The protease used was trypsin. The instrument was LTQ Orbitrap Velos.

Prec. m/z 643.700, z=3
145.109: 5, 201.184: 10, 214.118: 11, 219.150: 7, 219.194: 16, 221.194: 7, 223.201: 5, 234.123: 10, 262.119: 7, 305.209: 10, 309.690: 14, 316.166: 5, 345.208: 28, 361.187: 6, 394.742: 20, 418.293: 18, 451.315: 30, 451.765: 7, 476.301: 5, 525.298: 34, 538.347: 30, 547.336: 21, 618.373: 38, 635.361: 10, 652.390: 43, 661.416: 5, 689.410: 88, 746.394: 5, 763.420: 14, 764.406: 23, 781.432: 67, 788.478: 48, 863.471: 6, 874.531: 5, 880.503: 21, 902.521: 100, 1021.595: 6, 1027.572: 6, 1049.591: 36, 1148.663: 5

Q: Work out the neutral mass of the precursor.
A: First m/z − 1.00728, then × 3: 1928.078 Da.

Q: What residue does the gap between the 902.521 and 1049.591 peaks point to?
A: The separation is 147.070, consistent with phenylalanine (F) at residue mass 147.068.

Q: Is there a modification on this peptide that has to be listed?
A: Yes, modified as follows: an iTRAQ 8-plex tag on the N-terminus and an iTRAQ 8-plex tag on K12.

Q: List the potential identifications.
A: (itraq8)-IEAAVNFVENSK(itraq8), high, 99%

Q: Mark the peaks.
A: 902.521 is b6 | 689.410 is b4 | 781.432 is y4 | 788.478 is b5 | 652.390 is y3 | 618.373 is b3 | 1049.591 is b7 | 451.315 is y1 | 538.347 is y2 | 764.406 is y4-NH3 | 880.503 is y5 | 547.336 is b2 | 418.293 is b1 | 763.420 is y4-H2O | 214.118 is internal-VN | 234.123 is internal-NF-CO | 305.209 is intact tag | 635.361 is y3-NH3 | 262.119 is internal-NF | 361.187 is internal-VNF | 863.471 is y5-NH3 | 1027.572 is y6 | 1021.595 is a7 | 661.416 is a4 | 1148.663 is b8 | 874.531 is a6

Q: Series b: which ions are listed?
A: b1, b2, b3, b4, b5, b6, b7 and b8.

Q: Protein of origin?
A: Carbamate kinase (PHATRDRAFT_24238, B7GEM7), residues 266 to 277.